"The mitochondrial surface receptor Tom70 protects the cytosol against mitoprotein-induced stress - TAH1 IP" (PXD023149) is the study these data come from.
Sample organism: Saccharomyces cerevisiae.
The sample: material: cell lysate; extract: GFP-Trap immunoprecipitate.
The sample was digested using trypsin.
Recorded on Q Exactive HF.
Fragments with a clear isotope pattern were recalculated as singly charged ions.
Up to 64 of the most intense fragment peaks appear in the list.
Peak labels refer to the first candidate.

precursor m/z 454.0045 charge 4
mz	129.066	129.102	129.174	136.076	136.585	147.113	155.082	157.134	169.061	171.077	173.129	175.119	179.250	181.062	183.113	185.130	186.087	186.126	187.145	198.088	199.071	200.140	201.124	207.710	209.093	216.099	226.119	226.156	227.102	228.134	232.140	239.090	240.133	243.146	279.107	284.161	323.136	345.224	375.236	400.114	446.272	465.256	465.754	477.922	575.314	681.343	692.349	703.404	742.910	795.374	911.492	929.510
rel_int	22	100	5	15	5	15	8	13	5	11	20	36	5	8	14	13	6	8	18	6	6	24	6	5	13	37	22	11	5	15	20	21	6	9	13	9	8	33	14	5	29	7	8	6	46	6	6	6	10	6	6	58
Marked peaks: y1 +R at 175.119; y3 +SL at 375.236; y4 +A at 446.272; y5 +E at 575.314; y6 +K at 703.404; y8 +PE at 929.510; y8++ at 465.256; y13++ at 742.910; b2 +TN at 216.099; y8-H2O at 911.492; b2-H2O at 198.088; b2-NH3 at 199.071; y8++ 13C at 465.754
ID: TNLANNKKPEKEASLR
Conf.: 99%
Modified residues: none
Mass error: +1.9 ppm
Explained intensity: 33%
Bond coverage: 8 of 15
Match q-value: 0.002
From protein: Protein GVP36 (GVP36, P40531)
Position in protein: 223-238